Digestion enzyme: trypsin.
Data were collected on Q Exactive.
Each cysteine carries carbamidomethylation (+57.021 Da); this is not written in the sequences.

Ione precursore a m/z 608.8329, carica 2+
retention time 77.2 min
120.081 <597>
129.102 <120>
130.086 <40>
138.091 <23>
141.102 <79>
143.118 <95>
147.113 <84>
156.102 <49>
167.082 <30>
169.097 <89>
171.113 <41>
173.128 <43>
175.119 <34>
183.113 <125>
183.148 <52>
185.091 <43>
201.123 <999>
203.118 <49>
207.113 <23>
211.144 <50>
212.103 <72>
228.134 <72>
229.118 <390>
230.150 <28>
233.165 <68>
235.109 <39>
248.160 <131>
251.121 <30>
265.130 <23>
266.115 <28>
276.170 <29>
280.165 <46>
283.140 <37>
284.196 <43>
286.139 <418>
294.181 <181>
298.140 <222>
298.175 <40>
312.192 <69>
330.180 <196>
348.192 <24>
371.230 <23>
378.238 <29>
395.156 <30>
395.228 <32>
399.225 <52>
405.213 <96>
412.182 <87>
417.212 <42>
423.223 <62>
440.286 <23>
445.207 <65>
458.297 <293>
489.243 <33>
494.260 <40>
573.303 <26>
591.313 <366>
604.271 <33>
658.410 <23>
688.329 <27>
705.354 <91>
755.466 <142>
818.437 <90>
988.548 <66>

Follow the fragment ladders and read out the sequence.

Precursor record: m/z 608.8329 | charge 2+ | neutral mass 1215.651 Da.

y series from the C-terminal end, starting value H2O + H+ (19.018):
y1 147.113: +128.095 = K
y2 294.181: +147.068 = F
y3 423.223: +129.042 = E
y4 494.260: +71.037 = A
y5 591.313: +97.053 = P
y6 705.354: +114.041 = N
y7 818.437: +113.083 = L/I
y9 988.548: +170.111 = a gap, perhaps A + V, or G + L/I
Last y -> MH+ (whole peptide): 228.11 = a gap, perhaps D + L/I, or E + V, or M + P

The b-ion series, read from the N-terminus, with a start of 1.007 (one proton):
b2 229.118: +228.111 = a gap, perhaps D + L/I, or E + V, or M + P
b3 286.139: +57.021 = G
b4 399.225: +113.086 = L/I

So far the sequence reads [228.111 Da]GLLNPAEFK, with masses in place of the unread parts. Read L as L or I.

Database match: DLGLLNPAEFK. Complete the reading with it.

228.111: DL, 228.111 by calculation
Its calculated mass is 1215.650 Da, and the precursor gives 1215.651.

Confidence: 99%
Peak assignments: a2 at 201.123; immonium F at 120.081; b3 at 286.139; b2 at 229.118; y5 at 591.313; internal PAE at 298.140; y2 at 294.181; y1-H2O at 129.102; y3-H2O at 405.213; internal LG-CO at 143.118; y6 at 705.354; y7 at 818.437; internal PA at 169.097; internal NPAE at 412.182; y1 at 147.113; internal PA-CO at 141.102; internal LN at 228.134; internal NP at 212.103; y9 at 988.548; internal PAEF at 445.207; y3 at 423.223; b4 at 399.225; internal LGL at 284.196; internal LG at 171.113; y1-NH3 at 130.086; y4 at 494.260; internal NPA at 283.140; y2-H2O at 276.170; y6-NH3 at 688.329; y5-H2O at 573.303; a4 at 371.230
Likely co-fragmented peptide: ISFIPSIPITK/2 at m/z 608.37, with y2 at 248.160; b3 at 348.192; y4 at 458.297; y6 at 658.410; y7 at 755.466